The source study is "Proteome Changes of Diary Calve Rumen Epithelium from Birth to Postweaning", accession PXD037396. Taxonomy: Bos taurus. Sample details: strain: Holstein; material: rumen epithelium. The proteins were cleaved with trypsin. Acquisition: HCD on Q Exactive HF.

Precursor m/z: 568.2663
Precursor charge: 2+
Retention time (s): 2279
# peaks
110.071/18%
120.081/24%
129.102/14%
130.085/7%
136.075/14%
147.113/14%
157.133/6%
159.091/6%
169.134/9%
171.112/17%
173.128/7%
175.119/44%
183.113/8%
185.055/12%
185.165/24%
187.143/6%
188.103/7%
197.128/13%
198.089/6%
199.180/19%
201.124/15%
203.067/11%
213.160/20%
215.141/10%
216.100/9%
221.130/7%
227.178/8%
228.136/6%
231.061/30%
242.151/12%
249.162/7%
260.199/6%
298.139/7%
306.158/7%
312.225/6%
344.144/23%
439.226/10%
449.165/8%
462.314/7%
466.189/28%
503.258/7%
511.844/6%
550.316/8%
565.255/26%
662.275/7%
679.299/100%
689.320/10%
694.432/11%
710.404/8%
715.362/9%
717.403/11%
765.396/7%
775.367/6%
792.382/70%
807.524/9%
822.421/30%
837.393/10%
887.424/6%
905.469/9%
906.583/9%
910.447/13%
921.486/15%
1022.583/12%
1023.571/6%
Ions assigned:
175.119 y1 +R
306.158 y2 +M
466.189 y3 +C[Carbamidomethyl]
565.255 y4 +V
679.299 y5 +N
792.382 y6 +L
905.469 y7 +L
231.061 b2 +DD
344.144 b3 +L
449.165 y3-NH3
662.275 y5-NH3
203.067 a2
228.136 internal LN
Likeliest peptide: DDLLNVC[Carbamidomethyl]MR, probability 99%
Molecular formula: C45H78N14O16S2
Theoretical neutral mass: 1134.5162 Da
Share of listed intensity explained: 40%
Bond coverage: 7 of 8
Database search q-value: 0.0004
Precursor neutral mass: 1134.518 Da
Residues the ladder does not order: none